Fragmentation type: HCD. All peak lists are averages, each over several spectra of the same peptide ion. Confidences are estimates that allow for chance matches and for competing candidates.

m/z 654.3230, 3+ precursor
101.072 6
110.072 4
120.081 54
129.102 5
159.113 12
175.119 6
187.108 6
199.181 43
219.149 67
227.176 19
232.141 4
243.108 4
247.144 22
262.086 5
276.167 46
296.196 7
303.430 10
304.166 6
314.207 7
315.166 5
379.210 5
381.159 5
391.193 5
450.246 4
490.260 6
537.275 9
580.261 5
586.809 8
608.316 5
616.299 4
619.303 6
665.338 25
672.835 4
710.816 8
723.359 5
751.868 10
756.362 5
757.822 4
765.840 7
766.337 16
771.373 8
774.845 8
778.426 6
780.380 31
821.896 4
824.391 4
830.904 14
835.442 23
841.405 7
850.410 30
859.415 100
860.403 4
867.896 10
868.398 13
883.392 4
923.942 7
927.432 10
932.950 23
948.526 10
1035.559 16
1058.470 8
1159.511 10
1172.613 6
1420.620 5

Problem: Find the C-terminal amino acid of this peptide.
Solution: Arginine (R)

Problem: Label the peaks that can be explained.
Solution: 175.119 [y1 +R] | 276.167 [y2 +T] | 391.193 [y3 +D] | 490.260 [y4 +V] | 619.303 [y5 +E] | 756.362 [y6 +H] | 927.432 [y8 +GN] | 1058.470 [y9 +M] | 1159.511 [y10 +T] | 580.261 [y10++] | 1420.620 [y12 +NF] | 710.816 [y12++] | 774.845 [y13++ +Q] | 867.896 [y15++ +SV] | 227.176 [b2 +LL] | 314.207 [b3 +S] | 765.840 [y13-H2O++] | 766.337 [y13-NH3++] | 296.196 [b3-H2O] | 199.181 [a2] | 159.113 [internal SV-CO] | 187.108 [internal SV] | 243.108 [internal QN] | 315.166 [internal SVQ] | 101.072 [imm Q] | 110.072 [imm H] | 120.081 [imm F] | 868.398 [y15++ 13C]

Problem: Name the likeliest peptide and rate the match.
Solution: LLSVQNFTMGNHEVDTR
Confidence in the match: 99%
Other contenders: none found

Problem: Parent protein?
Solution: Probable outer membrane usher protein EcpC (ecpC, P77802), residues 305 to 321.

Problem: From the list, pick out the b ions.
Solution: b2 and b3.

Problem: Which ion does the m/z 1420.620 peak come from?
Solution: The ion y12 accounts for m/z 1420.620: the last 12 residues (NFTMGNHEVDTR), charge 1+.